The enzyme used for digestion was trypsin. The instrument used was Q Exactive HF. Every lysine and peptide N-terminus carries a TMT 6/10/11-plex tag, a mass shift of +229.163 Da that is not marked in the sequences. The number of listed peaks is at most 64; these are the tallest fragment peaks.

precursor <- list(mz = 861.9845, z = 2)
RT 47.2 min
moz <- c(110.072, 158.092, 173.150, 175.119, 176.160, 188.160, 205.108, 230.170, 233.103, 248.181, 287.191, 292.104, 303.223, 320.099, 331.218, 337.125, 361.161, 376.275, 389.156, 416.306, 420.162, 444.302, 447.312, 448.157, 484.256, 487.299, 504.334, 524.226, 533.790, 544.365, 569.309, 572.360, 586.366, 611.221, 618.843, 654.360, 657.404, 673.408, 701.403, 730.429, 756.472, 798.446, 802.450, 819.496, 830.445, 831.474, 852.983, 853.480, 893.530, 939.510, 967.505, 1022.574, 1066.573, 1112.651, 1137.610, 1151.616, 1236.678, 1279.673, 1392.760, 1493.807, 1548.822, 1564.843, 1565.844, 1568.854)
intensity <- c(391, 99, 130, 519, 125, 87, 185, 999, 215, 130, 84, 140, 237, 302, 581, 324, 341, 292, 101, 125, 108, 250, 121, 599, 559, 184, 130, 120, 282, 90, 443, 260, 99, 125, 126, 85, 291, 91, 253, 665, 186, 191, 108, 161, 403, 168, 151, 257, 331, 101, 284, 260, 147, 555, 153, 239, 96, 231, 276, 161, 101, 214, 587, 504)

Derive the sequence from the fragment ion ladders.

The neutral mass is 1721.954 Da for the 2+ precursor at m/z 861.9845.

The y series is read from the C-terminus and starts from water plus a proton (19.018):
y1 175.119: +156.101 = R
y 487.299: +312.180 = an open gap
y 586.366: +99.067 = V
y 657.404: +71.038 = A
y 756.472: +99.068 = V
y 893.530: +137.058 = H
y 1022.574: +129.044 = E
y 1151.616: +129.042 = E
y 1279.673: +128.057 = Q
y 1392.760: +113.087 = L/I
Last y -> MH+ (whole peptide): 330.20 = T with the terminal +229.16

b series, read from the N-terminus, starting from a proton (1.007):
b1 331.218: +330.211 = T with the terminal +229.16
b2 444.302: +113.084 = L/I
b3 572.360: +128.058 = Q
b4 701.403: +129.043 = E
b5 830.445: +129.042 = E
b6 967.505: +137.060 = H
b7 1066.573: +99.068 = V
b8 1137.610: +71.037 = A
b9 1236.678: +99.068 = V

That gives TLQEEHVAV[gap 312.180]R; these steps do not settle the rest. Leu and Ile weigh the same, so both are written L.

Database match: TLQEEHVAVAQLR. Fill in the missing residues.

AQL accounts for the 312.180 gap (calc. 312.180).
The peptide's calculated mass is 1721.963 Da.

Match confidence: 99%
Fragment ions:
ion	m/z
y1+	175.119
y4+	487.299
y5+	586.366
y6+	657.404
y7+	756.472
y8+	893.530
y9+	1022.574
y10+	1151.616
y11+	1279.673
y12+	1392.760
b1+	331.218
b2+	444.302
b3+	572.360
b4+	701.403
b5+	830.445
b6+	967.505
b6++	484.256
b7+	1066.573
b7++	533.790
b8+	1137.610
b8++	569.309
b9+	1236.678
b9++	618.843
b10++	654.360
y1-NH3+	158.092
a1+	303.223
a2+	416.306
a3+	544.365
a4+	673.408
a5+	802.450
a6+	939.510
p-H2O++	852.983
p-NH3++	853.480
imm H	110.072
intact tag	230.170